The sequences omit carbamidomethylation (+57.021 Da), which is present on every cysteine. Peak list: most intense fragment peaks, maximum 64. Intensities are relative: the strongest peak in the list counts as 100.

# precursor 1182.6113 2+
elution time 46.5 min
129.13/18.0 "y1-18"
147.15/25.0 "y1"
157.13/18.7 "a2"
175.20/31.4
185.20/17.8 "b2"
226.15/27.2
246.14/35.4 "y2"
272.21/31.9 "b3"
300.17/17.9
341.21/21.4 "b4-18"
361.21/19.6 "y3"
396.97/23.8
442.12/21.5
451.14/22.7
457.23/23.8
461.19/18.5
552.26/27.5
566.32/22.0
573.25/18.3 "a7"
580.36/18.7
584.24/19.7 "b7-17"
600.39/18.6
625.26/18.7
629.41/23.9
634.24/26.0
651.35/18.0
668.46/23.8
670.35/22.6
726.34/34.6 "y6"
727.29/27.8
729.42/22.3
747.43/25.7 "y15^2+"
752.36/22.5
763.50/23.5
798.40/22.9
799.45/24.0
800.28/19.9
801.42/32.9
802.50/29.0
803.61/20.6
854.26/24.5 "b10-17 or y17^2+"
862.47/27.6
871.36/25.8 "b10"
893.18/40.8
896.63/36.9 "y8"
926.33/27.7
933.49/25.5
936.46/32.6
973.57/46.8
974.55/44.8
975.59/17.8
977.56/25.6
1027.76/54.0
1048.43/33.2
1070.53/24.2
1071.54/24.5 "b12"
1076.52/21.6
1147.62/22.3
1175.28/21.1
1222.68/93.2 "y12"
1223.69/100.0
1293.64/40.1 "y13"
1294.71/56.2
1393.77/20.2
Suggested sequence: ALSSAGNGNVTVAPTGAGIHEVDVK
Confidence: probable, 90%
Runners-up: none in contention
Mods: none; Precursor error: -0.0 ppm; Bond coverage: 10 of 24; Protein's organism: Mycolicibacterium smegmatis

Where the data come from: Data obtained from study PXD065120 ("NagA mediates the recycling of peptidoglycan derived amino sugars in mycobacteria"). Species of origin: Mycolicibacterium smegmatis. Conditions of this sample: material: whole cells; medium: Middlebrook 7H9; time: mid-exponential phase (OD600 0.8); genotype: wild type. The sample was digested using trypsin. Acquired on Orbitrap Fusion. Fragment m/z values are accurate only to about 0.5.